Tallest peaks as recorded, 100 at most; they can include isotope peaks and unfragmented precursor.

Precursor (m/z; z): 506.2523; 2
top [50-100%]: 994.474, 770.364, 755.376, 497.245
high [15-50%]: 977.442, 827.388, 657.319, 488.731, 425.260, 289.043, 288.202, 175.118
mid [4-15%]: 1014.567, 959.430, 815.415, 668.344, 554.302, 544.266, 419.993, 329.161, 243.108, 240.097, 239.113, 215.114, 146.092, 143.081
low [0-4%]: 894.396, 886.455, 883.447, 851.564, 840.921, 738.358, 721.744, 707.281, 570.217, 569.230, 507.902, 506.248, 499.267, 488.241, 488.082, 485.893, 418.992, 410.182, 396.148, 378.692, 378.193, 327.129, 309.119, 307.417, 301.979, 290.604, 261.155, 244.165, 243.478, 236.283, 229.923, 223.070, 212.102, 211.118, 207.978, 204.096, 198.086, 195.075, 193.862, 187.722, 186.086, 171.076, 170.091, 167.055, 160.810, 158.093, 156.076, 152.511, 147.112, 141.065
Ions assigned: 497.245 parent-H2O^2+ | 755.376 y6 | 175.118 y1 | 288.202 y2 | 425.260 y3 | 240.097 b2-NH3 | 554.302 y4 | 668.344 y5 | 239.113 b2-H2O | 569.230 b5-H2O | 378.193 y6^2+ | 327.129 b3-NH3 | 570.217 b5-NH3 | 506.248 parent^2+ | 158.093 y1-NH3
Candidate sequences:
1. QQSNEHLR, probability 0.99
Modified residues: none | Molecular formula: C40H66N16O15 | Error: +0.7 ppm | Explained intensity: 32% | Bond coverage: 6 of 7 | From protein: Alpha-actinin-4 (ACTN4, O43707) | Position in protein: 644-651 | Protein's organism: Homo sapiens | Residues the ladder does not order: none

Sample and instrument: Taxonomy: Homo sapiens. Proteolytic enzyme: trypsin. The data come from Q Exactive.